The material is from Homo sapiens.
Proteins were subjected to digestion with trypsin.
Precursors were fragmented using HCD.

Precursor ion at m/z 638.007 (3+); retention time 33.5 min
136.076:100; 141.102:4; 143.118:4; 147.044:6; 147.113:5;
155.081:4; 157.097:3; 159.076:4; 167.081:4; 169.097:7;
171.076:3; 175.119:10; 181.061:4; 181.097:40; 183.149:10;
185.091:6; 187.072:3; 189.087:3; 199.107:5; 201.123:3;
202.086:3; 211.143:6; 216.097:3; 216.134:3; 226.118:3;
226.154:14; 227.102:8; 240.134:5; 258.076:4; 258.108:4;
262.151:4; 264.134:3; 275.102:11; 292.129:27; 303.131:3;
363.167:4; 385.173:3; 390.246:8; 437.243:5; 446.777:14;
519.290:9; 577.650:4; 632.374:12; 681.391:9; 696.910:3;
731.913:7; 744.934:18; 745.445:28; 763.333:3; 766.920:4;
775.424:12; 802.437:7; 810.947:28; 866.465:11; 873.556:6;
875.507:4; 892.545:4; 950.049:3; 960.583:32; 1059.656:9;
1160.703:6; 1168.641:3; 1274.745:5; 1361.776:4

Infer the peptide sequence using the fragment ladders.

The precursor at m/z 638.007 with charge 3+ has a neutral mass of 1910.999 Da.

y ladder as read from the C-terminus, with water plus a proton (19.018) as the base:
y1 175.119: +156.101 = R
y2 262.151: +87.032 = S
y3 390.246: +128.095 = K
y4 519.290: +129.044 = E
y5 632.374: +113.084 = L/I
y7 873.556: +241.182 = a gap that may be K + L/I (this step gives no order)
y8 960.583: +87.027 = S
y9 1059.656: +99.073 = V
y10 1160.703: +101.047 = T
y11 1274.745: +114.042 = N
y12 1361.776: +87.031 = S
Beyond the last y ion, up to the whole peptide (MH+): 550.23 = a stretch of undetermined residues

b series read N-terminus first; origin at a proton (1.007):
b2 292.129: +291.122 = a gap that may be Q + Y (this step gives no order)
b3 363.167: +71.038 = A

Given the precursor mass, the b ion at 363.167 and the y ion at 1361.776 break bonds that are 188.07 apart: a gap that may be G + M, or S + T (this step gives no order)

Result: (291.122 Da)A(188.07 Da)SNTVS(241.182 Da)LEKSR, incomplete where a mass is shown. Mass does not tell L from I, so L stands for either.

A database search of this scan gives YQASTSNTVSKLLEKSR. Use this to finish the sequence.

Gap 291.122 -> YQ (291.122)
Gap 188.07 -> ST (188.080)
Gap 241.182 -> KL (241.179)
Peptide mass: 1911.006 Da (calculated).

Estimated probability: 0.99
Peak assignments: 136.08 imm Y, 159.08 internal AS, 171.08 internal ST-H2O, 175.12 y1, 189.09 internal ST, 201.12 internal TV, 216.10 internal NT, 216.13 internal SK, 262.15 y2, 264.13 a2, 275.10 b2-NH3, 292.13 b2, 303.13 internal TSN, 363.17 b3, 390.25 y3, 519.29 y4, 632.37 y5, 681.39 y12++, 731.91 y13++, 766.92 y14-NH3++, 775.42 y14++, 802.44 y15-NH3++, 810.95 y15++, 866.47 y16-NH3++, 873.56 y7, 960.58 y8, 1059.66 y9, 1160.70 y10, 1274.75 y11, 1361.78 y12